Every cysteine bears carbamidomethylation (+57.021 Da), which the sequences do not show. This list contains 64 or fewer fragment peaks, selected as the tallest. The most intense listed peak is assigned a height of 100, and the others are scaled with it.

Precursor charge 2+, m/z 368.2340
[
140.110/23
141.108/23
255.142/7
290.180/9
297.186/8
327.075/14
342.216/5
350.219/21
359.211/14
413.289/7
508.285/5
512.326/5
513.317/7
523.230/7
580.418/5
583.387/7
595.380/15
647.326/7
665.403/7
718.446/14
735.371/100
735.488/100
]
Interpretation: none found
Observed mass: 734.453 Da

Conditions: Material from Rattus rattus was analysed. Experimental condition: material: liver. The protease used was trypsin. The spectra were recorded on TripleTOF 5600.